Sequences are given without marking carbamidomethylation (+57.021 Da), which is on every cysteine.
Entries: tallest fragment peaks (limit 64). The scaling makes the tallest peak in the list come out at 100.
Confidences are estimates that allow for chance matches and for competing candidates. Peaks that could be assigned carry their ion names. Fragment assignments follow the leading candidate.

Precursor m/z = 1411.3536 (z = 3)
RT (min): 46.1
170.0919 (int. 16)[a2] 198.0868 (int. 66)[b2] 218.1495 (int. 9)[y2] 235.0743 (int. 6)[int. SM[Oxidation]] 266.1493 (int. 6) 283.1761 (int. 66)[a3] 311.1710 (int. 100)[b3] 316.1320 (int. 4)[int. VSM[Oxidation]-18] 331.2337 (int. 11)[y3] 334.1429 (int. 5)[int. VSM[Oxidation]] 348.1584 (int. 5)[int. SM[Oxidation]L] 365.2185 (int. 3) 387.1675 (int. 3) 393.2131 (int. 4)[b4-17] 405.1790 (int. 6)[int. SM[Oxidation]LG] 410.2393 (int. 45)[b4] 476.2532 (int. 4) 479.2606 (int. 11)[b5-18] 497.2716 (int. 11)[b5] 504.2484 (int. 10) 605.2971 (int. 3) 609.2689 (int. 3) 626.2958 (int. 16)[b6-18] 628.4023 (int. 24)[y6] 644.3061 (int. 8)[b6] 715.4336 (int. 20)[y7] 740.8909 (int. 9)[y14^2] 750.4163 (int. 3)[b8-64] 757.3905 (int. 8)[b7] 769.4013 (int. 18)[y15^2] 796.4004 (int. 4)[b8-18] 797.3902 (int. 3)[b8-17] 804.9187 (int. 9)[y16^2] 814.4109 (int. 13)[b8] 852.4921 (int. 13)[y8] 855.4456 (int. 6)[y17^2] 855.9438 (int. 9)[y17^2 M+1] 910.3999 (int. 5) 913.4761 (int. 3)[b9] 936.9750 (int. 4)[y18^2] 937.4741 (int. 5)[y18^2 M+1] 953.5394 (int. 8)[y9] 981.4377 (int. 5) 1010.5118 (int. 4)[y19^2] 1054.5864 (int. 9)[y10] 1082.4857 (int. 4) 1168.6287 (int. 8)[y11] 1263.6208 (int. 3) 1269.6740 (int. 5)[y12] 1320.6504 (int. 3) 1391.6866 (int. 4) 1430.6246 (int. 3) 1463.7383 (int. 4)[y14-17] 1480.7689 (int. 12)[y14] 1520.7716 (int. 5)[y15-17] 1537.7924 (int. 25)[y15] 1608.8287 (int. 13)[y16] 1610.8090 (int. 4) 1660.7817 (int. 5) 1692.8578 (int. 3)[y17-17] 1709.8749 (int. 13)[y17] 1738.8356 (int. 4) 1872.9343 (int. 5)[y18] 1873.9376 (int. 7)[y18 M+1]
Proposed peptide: [Delta:H(2)C(2)]-NGLVSM[Oxidation]LGVTNGNLNQSNEEVFYTAGPNTNTTHSPSILAK
Confidence in the match: 90%
Modifications: an acetaldehyde adduct on the N-terminus and oxidation on M6
Mass error: -2.4 ppm
Intensity explained: 90%
Backbone bonds with an ion: 23 of 39
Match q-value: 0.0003
Observed mass: 4231.039 Da

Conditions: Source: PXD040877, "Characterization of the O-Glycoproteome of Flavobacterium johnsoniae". The sample was sourced from Flavobacterium johnsoniae UW101. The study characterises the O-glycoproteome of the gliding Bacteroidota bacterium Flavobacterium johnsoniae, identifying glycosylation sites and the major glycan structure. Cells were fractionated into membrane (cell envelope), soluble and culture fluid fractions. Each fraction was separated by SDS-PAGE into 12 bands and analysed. Sample conditions: strain: UW101; extract: SDS-PAGE gel bands, trypsin digest. enzyme=trypsin. Run on Orbitrap Fusion Lumos.